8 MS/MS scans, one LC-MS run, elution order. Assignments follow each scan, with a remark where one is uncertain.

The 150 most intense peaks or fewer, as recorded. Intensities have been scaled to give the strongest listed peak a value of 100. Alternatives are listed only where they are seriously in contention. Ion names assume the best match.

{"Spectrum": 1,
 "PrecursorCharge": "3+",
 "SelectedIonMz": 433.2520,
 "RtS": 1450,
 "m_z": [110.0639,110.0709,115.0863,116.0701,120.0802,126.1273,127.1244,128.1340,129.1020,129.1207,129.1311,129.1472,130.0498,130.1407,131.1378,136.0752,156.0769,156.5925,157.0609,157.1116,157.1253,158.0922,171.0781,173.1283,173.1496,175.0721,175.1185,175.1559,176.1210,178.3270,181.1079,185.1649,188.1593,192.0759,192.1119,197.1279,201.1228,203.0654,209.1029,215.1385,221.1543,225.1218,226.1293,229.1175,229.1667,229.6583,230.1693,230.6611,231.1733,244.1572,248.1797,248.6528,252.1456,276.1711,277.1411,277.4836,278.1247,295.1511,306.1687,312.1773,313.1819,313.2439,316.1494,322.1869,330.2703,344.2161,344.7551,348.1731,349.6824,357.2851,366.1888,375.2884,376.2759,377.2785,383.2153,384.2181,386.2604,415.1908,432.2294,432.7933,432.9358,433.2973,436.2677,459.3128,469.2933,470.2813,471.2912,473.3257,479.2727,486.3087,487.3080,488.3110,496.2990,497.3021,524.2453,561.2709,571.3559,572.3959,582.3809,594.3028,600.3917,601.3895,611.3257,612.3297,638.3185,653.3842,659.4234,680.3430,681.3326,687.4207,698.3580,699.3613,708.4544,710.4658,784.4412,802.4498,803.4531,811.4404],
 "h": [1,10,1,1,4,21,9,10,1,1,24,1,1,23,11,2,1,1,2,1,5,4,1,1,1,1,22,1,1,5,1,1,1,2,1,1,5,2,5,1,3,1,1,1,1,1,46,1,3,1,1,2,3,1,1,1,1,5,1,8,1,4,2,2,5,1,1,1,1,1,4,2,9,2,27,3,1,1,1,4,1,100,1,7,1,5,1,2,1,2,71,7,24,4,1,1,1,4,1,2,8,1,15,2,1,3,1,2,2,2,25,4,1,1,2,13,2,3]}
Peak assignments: 175.1185 y1 +R; 312.1773 y2 +H; 156.5925 y2 2+; 383.2153 y3 +A; 192.1119 y3 2+; 496.2990 y4 +I; 248.6528 y4 2+; 611.3257 y5 +D; 306.1687 y5 2+; 698.3580 y6 +S; 349.6824 y6 2+; 811.4404 y7 +L; 487.3080 b2 +K(+229.16)E; 244.1572 b2 2+; 600.3917 b3 +L; 687.4207 b4 +S; 344.2161 b4 2+; 802.4498 b5 +D; 158.0922 y1-NH3; 295.1511 y2-NH3; 366.1888 y3-NH3; 479.2727 y4-NH3; 594.3028 y5-NH3; 680.3430 y6-H2O; 681.3326 y6-NH3; 469.2933 b2-H2O; 470.2813 b2-NH3; 582.3809 b3-H2O; 784.4412 b5-H2O; 330.2703 a1; 459.3128 a2; 572.3959 a3; 173.1283 int LS-CO; 175.0721 int SD-CO; 181.1079 int AH-CO; 201.1228 int LS; 203.0654 int SD; 209.1029 int AH; 229.1175 int DI; 316.1494 int LSD; 322.1869 int IAH; 110.0709 imm(H); 230.1693 intact tag; 126.1273 reporter; 127.1244 reporter; 128.1340 reporter; 129.1311 reporter; 130.1407 reporter; 131.1378 reporter; 176.1210 y1 M+1; 231.1733 intact tag M+1; 313.1819 y2 M+1; 384.2181 y3 M+1; 488.3110 b2 M+1; 497.3021 y4 M+1; 601.3895 b3 M+1; 612.3297 y5 M+1; 699.3613 y6 M+1; 803.4531 b5 M+1
Best hit: K(+229.16)ELSDIAHR - more likely than not; alternatively (+229.16)-KELSDIAHR - less likely
Source protein: Fructose-bisphosphate aldolase A (ALDOA, P04075); Organism: Homo sapiens

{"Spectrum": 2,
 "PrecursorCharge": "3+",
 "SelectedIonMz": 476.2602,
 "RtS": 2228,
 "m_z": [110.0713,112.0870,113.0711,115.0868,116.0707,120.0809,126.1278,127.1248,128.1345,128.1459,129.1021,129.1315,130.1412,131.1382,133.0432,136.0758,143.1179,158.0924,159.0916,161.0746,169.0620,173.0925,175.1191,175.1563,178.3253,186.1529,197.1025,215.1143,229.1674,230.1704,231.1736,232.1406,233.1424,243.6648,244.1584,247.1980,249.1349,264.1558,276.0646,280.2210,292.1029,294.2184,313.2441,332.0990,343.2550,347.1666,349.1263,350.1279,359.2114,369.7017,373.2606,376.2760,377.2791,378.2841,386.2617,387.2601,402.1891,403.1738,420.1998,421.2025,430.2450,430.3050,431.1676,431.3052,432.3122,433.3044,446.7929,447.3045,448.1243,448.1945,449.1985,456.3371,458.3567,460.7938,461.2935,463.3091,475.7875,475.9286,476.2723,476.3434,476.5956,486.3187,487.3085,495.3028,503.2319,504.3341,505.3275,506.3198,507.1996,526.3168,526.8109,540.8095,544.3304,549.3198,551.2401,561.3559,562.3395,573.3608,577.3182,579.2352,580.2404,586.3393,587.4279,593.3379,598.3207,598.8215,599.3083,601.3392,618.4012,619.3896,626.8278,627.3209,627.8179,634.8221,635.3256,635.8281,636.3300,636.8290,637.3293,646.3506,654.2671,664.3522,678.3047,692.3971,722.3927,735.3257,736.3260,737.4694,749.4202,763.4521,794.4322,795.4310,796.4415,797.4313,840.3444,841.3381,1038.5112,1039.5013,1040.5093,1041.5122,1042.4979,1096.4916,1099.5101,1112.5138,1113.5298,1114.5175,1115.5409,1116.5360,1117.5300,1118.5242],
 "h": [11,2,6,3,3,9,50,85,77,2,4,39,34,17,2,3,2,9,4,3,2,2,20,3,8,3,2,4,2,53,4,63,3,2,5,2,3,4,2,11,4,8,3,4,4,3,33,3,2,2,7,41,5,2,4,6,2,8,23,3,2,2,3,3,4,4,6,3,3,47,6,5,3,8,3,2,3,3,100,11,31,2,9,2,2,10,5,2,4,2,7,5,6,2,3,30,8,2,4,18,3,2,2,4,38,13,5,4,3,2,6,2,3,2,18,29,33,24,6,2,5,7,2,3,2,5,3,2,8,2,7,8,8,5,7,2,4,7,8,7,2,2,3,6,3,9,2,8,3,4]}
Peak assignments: 175.1191 y1 +R; 232.1406 y2 +G; 347.1666 y3 +N(+0.98); 507.1996 y4 +C(+57.02); 654.2671 y5 +F; 840.3444 y6 +W; 587.4279 b1 +(+229.16)-K(+229.16); 294.2184 b1 2+; 387.2601 b2 2+ +W; 460.7938 b3 2+ +F; 540.8095 b4 2+ +C(+57.02); 598.3207 b5 2+ +N(+0.98); 626.8278 b6 2+ +G; 158.0924 y1-NH3; 215.1143 y2-NH3; 112.0870 imm(R-NH3); 120.0809 imm(F); 133.0432 imm(C(cam)); 159.0916 imm(W); 230.1704 intact tag; 126.1278 reporter; 127.1248 reporter; 128.1345 reporter; 129.1315 reporter; 130.1412 reporter; 131.1382 reporter; 231.1736 intact tag M+1; 233.1424 y2 M+1; 461.2935 b3 2+ M+1; 598.8215 b5 2+ M+1
Best hit: (+229.16)-K(+229.16)WFC(+57.02)N(+0.98)GR - almost certain
Source protein: Regulator of nonsense transcripts 1 (UPF1, Q92900); Organism: Homo sapiens

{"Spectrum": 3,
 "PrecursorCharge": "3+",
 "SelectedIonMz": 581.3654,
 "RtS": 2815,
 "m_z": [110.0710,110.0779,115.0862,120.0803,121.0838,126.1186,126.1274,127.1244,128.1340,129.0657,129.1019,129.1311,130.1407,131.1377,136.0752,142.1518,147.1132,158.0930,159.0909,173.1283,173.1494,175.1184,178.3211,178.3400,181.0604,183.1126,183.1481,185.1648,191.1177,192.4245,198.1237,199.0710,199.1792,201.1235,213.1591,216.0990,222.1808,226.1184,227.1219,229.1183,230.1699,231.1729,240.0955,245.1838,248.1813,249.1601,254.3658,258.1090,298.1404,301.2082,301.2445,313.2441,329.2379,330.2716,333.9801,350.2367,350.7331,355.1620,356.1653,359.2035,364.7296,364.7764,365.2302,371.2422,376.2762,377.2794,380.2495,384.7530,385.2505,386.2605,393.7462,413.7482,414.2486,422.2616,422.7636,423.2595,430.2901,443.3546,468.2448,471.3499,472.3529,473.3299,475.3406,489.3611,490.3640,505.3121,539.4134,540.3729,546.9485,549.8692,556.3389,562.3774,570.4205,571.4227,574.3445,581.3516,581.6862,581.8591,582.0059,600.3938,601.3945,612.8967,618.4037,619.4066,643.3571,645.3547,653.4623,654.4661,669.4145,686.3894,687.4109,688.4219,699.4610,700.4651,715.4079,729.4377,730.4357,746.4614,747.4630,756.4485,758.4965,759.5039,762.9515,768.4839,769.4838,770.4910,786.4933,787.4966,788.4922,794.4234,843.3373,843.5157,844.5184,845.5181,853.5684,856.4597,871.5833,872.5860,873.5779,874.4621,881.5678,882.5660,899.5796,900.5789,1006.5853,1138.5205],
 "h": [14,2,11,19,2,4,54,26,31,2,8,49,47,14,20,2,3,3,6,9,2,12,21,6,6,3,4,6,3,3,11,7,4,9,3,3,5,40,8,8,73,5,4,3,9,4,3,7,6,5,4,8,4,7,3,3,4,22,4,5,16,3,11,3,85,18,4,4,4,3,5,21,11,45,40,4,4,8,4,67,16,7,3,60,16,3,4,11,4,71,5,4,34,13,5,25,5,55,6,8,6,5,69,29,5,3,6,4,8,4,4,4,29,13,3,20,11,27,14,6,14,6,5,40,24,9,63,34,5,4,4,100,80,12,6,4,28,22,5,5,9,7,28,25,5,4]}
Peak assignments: 376.2762 y1 +K(+229.16); 489.3611 y2 +I; 245.1838 y2 2+; 618.4037 y3 +E; 746.4614 y4 +Q; 843.5157 y5 +P; 422.2616 y5 2+; 471.3499 b2 +K(+229.16)L; 570.4205 b3 +V; 699.4610 b4 +E; 350.2367 b4 2+; 786.4933 b5 +S; 393.7462 b5 2+; 899.5796 b6 +L; 600.3938 y3-H2O; 729.4377 y4-NH3; 364.7296 y4-H2O 2+; 413.7482 y5-NH3 2+; 768.4839 b5-H2O; 881.5678 b6-H2O; 330.2716 a1; 443.3546 a2; 758.4965 a5; 871.5833 a6; 173.1283 int SL-CO; 183.1126 int SL-H2O; 185.1648 int LV-CO; 198.1237 int PQ-CO; 201.1235 int SL; 213.1591 int LV; 226.1184 int PQ; 229.1183 int VE; 258.1090 int QE; 355.1620 int PQE; 468.2448 int LPQE; 230.1699 intact tag; 126.1186 reporter; 126.1274 reporter; 127.1244 reporter; 128.1340 reporter; 129.1311 reporter; 130.1407 reporter; 131.1377 reporter; 227.1219 int PQ M+1; 231.1729 intact tag M+1; 356.1653 int PQE M+1; 365.2302 y4-H2O 2+ M+1; 377.2794 y1 M+1; 414.2486 y5-NH3 2+ M+1; 422.7636 y5 2+ M+1; 472.3529 b2 M+1; 490.3640 y2 M+1; 571.4227 b3 M+1; 619.4066 y3 M+1; 700.4651 b4 M+1; 730.4357 y4-NH3 M+1; 747.4630 y4 M+1; 759.5039 a5 M+1; 769.4838 b5-H2O M+1; 770.4910 b5-H2O M+2; 787.4966 b5 M+1; 844.5184 y5 M+1; 845.5181 y5 M+2; 872.5860 a6 M+1; 882.5660 b6-H2O M+1; 900.5789 b6 M+1
Best hit: K(+229.16)LVESLPQEIK(+229.16) - almost certain
Source protein: Large ribosomal subunit protein bL12m (MRPL12, P52815); Organism: Homo sapiens

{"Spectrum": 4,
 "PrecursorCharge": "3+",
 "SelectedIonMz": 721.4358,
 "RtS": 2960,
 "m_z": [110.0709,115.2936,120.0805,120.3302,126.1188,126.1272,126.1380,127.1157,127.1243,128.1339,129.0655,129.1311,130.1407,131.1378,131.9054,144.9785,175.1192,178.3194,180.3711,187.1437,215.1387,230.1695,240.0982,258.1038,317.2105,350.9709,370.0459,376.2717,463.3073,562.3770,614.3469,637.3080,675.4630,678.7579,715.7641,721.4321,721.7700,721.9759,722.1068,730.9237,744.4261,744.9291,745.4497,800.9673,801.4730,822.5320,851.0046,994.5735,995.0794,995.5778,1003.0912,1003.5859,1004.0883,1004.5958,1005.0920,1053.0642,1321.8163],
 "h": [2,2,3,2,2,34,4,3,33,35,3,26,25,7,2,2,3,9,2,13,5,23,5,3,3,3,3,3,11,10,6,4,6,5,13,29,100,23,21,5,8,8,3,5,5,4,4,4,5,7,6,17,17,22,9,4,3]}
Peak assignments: 376.2717 y1 +K(+229.16); 463.3073 y2 +S; 562.3770 y3 +V; 675.4630 y4 +I; 822.5320 y5 +F; 258.1038 b2 +EQ; 614.3469 b8 2+; 744.4261 b10 2+ +LF; 800.9673 b11 2+ +I; 240.0982 b2-H2O; 715.7641 prec-NH3 3+; 721.4321 prec 3+; 120.0805 imm(F); 230.1695 intact tag; 126.1188 reporter; 126.1272 reporter; 127.1243 reporter; 128.1339 reporter; 129.1311 reporter; 130.1407 reporter; 131.1378 reporter; 744.9291 b10 2+ M+1; 801.4730 b11 2+ M+1
Best hit: EQVVK(+229.16)REELFIVSK(+229.16) - almost certain
Source protein: Aldo-keto reductase family 1 member B1 (AKR1B1, P15121); Organism: Homo sapiens

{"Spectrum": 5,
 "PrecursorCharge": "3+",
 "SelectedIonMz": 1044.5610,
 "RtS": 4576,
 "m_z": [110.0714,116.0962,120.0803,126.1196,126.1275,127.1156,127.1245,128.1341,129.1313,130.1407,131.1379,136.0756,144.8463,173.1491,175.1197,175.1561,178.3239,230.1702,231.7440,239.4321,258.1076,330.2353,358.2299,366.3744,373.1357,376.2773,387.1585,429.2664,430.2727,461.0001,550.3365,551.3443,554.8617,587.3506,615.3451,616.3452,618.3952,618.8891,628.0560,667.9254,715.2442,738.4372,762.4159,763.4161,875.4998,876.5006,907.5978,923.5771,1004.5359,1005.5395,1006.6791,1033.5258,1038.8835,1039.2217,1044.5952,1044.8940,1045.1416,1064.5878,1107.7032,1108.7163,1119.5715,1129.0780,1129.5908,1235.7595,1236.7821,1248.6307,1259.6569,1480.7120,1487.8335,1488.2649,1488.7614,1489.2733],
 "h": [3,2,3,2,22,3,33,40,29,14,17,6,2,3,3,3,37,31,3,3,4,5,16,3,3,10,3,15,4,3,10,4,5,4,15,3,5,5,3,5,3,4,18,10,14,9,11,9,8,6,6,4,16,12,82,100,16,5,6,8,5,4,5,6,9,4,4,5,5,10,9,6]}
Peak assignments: 376.2773 y1 +K(+229.16); 550.3365 y3 +SS; 907.5978 y4 +K(+229.16); 1006.6791 y5 +V; 1107.7032 y6 +T; 1235.7595 y7 +Q; 618.3952 y7 2+; 667.9254 y8 2+ +V; 358.2299 b1 +(+229.16)-Q; 429.2664 b2 +A; 615.3451 b3 +W; 762.4159 b4 +F; 875.4998 b5 +I; 1004.5359 b6 +E; 330.2353 a1; 587.3506 a3; 258.1076 int EQ; 373.1357 int ENE; 120.0803 imm(F); 136.0756 imm(Y); 230.1702 intact tag; 126.1196 reporter; 126.1275 reporter; 127.1245 reporter; 128.1341 reporter; 129.1313 reporter; 130.1407 reporter; 131.1379 reporter; 430.2727 b2 M+1; 551.3443 y3 M+1; 616.3452 b3 M+1; 763.4161 b4 M+1; 876.5006 b5 M+1; 1005.5395 b6 M+1; 1108.7163 y6 M+1
Best hit: (+229.16)-QAWFIENEEQEYVQTVK(+229.16)SSK(+229.16) isolated at M+1 - more likely than not; alternatively (+229.16)-QAWFIEN(+0.98)EEQEYVQTVK(+229.16)SSK(+229.16) - less likely
Source protein: Annexin A1 (ANXA1, P04083); Organism: Homo sapiens

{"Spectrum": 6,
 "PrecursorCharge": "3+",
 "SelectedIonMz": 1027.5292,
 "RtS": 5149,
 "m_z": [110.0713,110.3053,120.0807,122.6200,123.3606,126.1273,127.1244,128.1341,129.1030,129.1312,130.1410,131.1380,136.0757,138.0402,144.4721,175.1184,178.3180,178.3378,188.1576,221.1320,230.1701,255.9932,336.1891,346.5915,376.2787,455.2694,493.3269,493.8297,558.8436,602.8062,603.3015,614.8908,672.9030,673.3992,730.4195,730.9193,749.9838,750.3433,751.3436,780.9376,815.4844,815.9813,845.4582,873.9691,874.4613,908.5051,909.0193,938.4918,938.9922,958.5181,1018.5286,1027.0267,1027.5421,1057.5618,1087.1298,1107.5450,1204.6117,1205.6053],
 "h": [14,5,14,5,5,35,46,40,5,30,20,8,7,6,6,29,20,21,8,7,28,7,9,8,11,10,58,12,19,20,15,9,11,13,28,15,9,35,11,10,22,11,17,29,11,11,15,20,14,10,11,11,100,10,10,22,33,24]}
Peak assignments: 175.1184 y1 +R; 750.3433 y6; 1107.5450 y9 +PFL; 1204.6117 y10 +P; 602.8062 y10 2+; 493.3269 b5 2+; 558.8436 b6 2+ +M; 672.9030 b8 2+ +VE; 730.4195 b9 2+ +D; 780.9376 b10 2+ +T; 845.4582 b11 2+ +E; 873.9691 b12 2+ +G; 938.4918 b13 2+ +E; 120.0807 imm(F); 230.1701 intact tag; 126.1273 reporter; 127.1244 reporter; 128.1341 reporter; 129.1312 reporter; 130.1410 reporter; 131.1380 reporter; 493.8297 b5 2+ M+1; 673.3992 b8 2+ M+1; 730.9193 b9 2+ M+1; 751.3436 y6 M+1; 938.9922 b13 2+ M+1; 1205.6053 y10 M+1
Best hit: (+229.16)-AVK(+229.16)LDMVEDTEGEPPFLPESFDR isolated at M+1 - almost certain
Source protein: tRNA (cytosine(72)-C(5))-methyltransferase NSUN6 (NSUN6, Q8TEA1); Organism: Homo sapiens

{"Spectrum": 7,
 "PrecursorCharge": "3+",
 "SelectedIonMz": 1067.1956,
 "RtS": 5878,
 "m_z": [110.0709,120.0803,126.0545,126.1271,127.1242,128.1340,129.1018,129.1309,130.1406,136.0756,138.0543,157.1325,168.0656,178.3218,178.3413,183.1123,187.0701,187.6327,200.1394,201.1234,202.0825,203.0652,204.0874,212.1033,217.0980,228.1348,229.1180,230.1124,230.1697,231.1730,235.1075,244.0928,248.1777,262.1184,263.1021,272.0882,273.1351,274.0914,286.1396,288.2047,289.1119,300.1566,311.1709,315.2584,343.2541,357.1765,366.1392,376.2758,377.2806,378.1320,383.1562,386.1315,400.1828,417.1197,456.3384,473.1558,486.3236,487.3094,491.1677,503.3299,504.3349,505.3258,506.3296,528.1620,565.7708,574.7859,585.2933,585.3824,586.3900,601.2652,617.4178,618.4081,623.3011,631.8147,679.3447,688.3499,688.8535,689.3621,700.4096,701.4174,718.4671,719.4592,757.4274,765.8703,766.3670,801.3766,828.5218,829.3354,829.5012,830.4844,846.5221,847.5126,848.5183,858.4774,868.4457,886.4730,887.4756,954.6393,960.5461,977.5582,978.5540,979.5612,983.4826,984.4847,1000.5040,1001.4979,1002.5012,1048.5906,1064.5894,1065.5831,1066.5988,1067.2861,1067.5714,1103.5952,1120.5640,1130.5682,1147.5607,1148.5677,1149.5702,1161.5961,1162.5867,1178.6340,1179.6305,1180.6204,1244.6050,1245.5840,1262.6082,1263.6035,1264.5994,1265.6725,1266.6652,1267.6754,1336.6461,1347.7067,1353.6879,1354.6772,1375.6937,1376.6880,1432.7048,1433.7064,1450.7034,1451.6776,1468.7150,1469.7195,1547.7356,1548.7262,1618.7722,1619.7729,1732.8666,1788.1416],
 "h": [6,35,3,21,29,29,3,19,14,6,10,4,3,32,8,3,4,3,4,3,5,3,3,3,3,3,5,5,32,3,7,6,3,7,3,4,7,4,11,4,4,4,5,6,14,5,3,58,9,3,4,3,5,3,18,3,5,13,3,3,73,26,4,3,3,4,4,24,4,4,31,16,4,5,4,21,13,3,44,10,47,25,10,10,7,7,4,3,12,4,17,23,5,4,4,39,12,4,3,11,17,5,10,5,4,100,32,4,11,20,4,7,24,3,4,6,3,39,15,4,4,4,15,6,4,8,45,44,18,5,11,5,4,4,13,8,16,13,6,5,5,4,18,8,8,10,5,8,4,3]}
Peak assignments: 376.2758 y1 +K(+229.16); 504.3349 y2 +Q; 617.4178 y3 +I; 718.4671 y4 +T; 846.5221 y5 +Q; 977.5582 y6 +M; 1064.5894 y7 +S; 1179.6305 y8 +N(+0.98); 1266.6652 y9 +S; 1353.6879 y10 +S; 1468.7150 y11 +D; 343.2541 b1 +(+229.16)-L; 456.3384 b2 +L; 585.3824 b3 +E; 700.4096 b4 +D; 757.4274 b5 +G; 886.4730 b6 +E; 1001.4979 b7 +D; 1148.5677 b8 +F; 1262.6082 b9 +N; 1375.6937 b10 +L; 1432.7048 b11 +G; 1547.7356 b12 +D; 1618.7722 b13 +A; 486.3236 y2-H2O; 487.3094 y2-NH3; 828.5218 y5-H2O; 829.5012 y5-NH3; 960.5461 y6-NH3; 1450.7034 y11-H2O; 1451.6776 y11-NH3; 983.4826 b7-H2O; 1130.5682 b8-H2O; 1244.6050 b9-H2O; 1245.5840 b9-NH3; 315.2584 a1; 858.4774 a6; 1347.7067 a10; 187.0701 int GE; 200.1394 int NL-CO; 201.1234 int LD-CO; 203.0652 int DS; 212.1033 int QT-H2O; 228.1348 int NL; 229.1180 int LD; 230.1124 int QT; 235.1075 int DF-CO; 244.0928 int GDA; 262.1184 int FN; 263.1021 int DF; 286.1396 int LGD; 300.1566 int DAL; 357.1765 int LGDA; 400.1828 int NLGD; 120.0803 imm(F); 230.1697 intact tag; 126.1271 reporter; 127.1242 reporter; 128.1340 reporter; 129.1309 reporter; 130.1406 reporter; 231.1730 intact tag M+1; 377.2806 y1 M+1; 586.3900 b3 M+1; 701.4174 b4 M+1; 887.4756 b6 M+1; 984.4847 b7-H2O M+1; 1002.5012 b7 M+1; 1149.5702 b8 M+1; 1263.6035 b9 M+1; 1264.5994 b9 M+2; 1267.6754 y9 M+1; 1376.6880 b10 M+1; 1433.7064 b11 M+1; 1469.7195 y11 M+1; 1548.7262 b12 M+1; 1619.7729 b13 M+1
Best hit: (+229.16)-LLEDGEDFNLGDALDSSN(+0.98)SMQTIQK(+229.16) - about even; alternatively (+229.16)-LLEDGEDFNLGDALDSSNSMQ(+0.98)TIQK(+229.16) - about even
Source protein: Keratin, type I cytoskeletal 18 (KRT18, P05783); Organism: Homo sapiens

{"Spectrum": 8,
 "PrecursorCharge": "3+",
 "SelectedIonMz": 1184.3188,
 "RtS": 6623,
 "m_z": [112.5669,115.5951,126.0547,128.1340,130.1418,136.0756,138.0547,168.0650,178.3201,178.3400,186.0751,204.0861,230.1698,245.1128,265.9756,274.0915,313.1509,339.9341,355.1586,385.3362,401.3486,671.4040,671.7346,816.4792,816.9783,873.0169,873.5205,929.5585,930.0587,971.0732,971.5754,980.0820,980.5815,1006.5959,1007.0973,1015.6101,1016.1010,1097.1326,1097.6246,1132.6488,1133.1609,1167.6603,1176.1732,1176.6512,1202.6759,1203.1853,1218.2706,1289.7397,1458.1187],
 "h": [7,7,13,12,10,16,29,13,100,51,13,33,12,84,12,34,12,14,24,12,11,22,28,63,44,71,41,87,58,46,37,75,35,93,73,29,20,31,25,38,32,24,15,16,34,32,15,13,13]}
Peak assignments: 245.1128 y2 +PE; 816.4792 b10 2+; 873.0169 b11 2+ +I; 929.5585 b12 2+ +L; 980.0820 b13 2+ +T; 1015.6101 b14 2+ +A; 1097.1326 b15 2+ +Y; 1132.6488 b16 2+ +A; 1176.1732 b17 2+ +S; 1289.7397 b20 2+ +AVG; 355.1586 y3-H2O; 971.0732 b13-H2O 2+; 1006.5959 b14-H2O 2+; 1167.6603 b17-NH3 2+; 1202.6759 b18-H2O 2+; 136.0756 imm(Y); 230.1698 intact tag; 128.1340 reporter; 130.1418 reporter; 816.9783 b10 2+ M+1; 873.5205 b11 2+ M+1; 930.0587 b12 2+ M+1; 971.5754 b13-H2O 2+ M+1; 980.5815 b13 2+ M+1; 1007.0973 b14-H2O 2+ M+1; 1097.6246 b15 2+ M+1; 1203.1853 b18-H2O 2+ M+1
Best hit: (+229.16)-MTLETK(+229.16)QIVEILTAYASAVGIGTTQVQPE isolated at M+1 - highly likely
Source protein: MICOS complex subunit MIC60 (IMMT, Q16891); Organism: Homo sapiens

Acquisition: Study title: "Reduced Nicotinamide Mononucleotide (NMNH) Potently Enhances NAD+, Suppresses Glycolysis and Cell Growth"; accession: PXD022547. Sample from Homo sapiens. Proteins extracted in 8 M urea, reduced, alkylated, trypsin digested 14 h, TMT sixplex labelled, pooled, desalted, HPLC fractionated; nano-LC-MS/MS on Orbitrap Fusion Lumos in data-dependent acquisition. The sample: material: cultured cells. The peptides result from digestion with trypsin. Mass spectrometer: Orbitrap Fusion Lumos. Fragmentation method: HCD.